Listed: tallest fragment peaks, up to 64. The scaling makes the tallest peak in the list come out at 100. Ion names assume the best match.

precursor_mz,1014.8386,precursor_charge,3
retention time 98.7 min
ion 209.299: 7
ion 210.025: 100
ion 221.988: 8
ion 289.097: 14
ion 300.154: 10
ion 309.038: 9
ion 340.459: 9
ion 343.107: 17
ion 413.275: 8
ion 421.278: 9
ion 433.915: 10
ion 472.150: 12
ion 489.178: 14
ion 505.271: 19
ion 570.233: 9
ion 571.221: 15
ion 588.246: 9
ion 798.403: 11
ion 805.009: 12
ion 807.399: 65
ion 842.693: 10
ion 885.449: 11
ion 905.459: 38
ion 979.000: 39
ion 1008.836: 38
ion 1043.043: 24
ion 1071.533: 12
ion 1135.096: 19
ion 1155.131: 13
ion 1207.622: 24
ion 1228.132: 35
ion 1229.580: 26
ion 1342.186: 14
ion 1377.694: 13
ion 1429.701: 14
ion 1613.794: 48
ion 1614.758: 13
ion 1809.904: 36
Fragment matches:
mz,ion
505.271,y5
885.449,y8 +HKD
1071.533,y10 +GE
1229.580,y12 +SA
1809.904,y18
905.459,y18(2+)
979.000,y19(2+) +F
1043.043,y20(2+) +K
1135.096,y22(2+) +AL
1228.132,y24(2+) +GE
1342.186,y26(2+) +EV
1377.694,y27(2+) +A
289.097,b2 +QC[Carbamidomethyl]
489.178,b4 +AE
588.246,b5 +V
1429.701,b13
1613.794,b15 +PS
807.399,b15(2+)
343.107,b3-NH3
472.150,b4-NH3
570.233,b5-H2O
571.221,b5-NH3
798.403,b15-H2O(2+)
1008.836,p-H2O(3+)
300.154,int AEV
Proposed peptides:
- QC[Carbamidomethyl]AEVGEALKFPVPSSLSAGEHKDATASR - firm, 99%
Molecular formula: C129H208N38O45S
Theoretical neutral mass: 3041.4876 Da
Explained intensity: 71%
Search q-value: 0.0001
Residues the ladder does not order: Q1-C2, G6-E7, A8-L9, P12-V13, P14-S15, S16-L17, S18-A19, G20-E21, H22-D24, A25-R29

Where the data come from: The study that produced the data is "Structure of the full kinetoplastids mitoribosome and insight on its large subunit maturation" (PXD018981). Species in the dataset: Leishmania tarentolae and Trypanosoma cruzi cruzi. The digest was prepared with trypsin. Source instrument: Q Exactive.